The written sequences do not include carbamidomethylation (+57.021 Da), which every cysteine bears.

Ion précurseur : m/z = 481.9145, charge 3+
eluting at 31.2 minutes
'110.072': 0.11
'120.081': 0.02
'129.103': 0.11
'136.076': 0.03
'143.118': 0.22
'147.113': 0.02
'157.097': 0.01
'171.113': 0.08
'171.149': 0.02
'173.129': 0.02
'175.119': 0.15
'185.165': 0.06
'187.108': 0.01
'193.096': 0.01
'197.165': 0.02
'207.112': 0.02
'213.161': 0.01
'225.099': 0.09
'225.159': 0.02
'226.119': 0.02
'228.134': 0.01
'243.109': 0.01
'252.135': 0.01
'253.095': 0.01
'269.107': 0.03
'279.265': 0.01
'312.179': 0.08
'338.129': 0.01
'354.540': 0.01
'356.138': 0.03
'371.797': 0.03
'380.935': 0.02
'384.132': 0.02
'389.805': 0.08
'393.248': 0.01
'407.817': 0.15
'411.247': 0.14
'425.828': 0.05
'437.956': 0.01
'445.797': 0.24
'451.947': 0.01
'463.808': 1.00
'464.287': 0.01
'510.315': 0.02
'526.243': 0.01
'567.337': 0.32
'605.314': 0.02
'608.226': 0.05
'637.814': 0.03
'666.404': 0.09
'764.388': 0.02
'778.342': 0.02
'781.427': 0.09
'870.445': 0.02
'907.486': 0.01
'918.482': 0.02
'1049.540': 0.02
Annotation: y1 = 175.119, y2 = 312.179, y3 = 411.247, y4 = 510.315, y5 = 567.337, y6 = 666.404, y7 = 781.427, y8 = 918.482, y9 = 1049.540, b2 = 171.113, b5 = 526.243, b7 = 778.342, a2 = 143.118, int(SHM-H2O) = 338.129, int(SHM) = 356.138, int(MHD) = 384.132, imm. H = 110.072
Peptide: AVSHMHDVGVVHR, probability 99%
Modifications: none; Calculated mass: 1442.7201 Da; Precursor error: +1.1 ppm; Matched intensity: 38%; Cleavages seen: 10 of 12; Source protein: Ribosomal protein S6 kinase alpha-5 (RPS6KA5, O75582); Protein positions: 531-543; Protein's organism: Homo sapiens; Order not shown by the fragments: A1-V2, S3-H4

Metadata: The sample was taken from Homo sapiens. Fragmentation by HCD.